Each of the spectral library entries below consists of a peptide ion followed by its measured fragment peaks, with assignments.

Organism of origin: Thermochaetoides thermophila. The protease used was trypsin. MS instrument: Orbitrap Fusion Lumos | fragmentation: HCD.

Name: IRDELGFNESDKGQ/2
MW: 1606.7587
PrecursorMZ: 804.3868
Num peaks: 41
200.015 6
204.097 11 y2
207.546 6
226.118 14
244.091 9 int NE
244.128 12 int DK
253.164 12 b2-NH3
298.756 6
331.160 9 int SDK
332.191 26 y3
332.288 7
358.961 7
368.594 7
385.220 10 b3
447.215 7 y4
514.259 26 b4
534.249 15 y5
570.062 7
627.341 22 b5
663.290 8 y6
684.361 24 b6
722.342 38 b13-H2O++
731.346 39 b13++
740.353 12
786.864 10
795.376 36 precursor-H2O++
831.429 37 b7
945.470 29 b8
981.422 12 y9
1046.517 18 a9
1074.512 38 b9
1094.499 8 y10
1133.559 8
1143.534 11 b10-H2O
1161.547 23 b10
1206.038 9
1258.554 8 b11-H2O
1259.541 7 b11-NH3
1276.568 100 b11
1293.589 16
1404.666 17 b12
Confidence: 0.99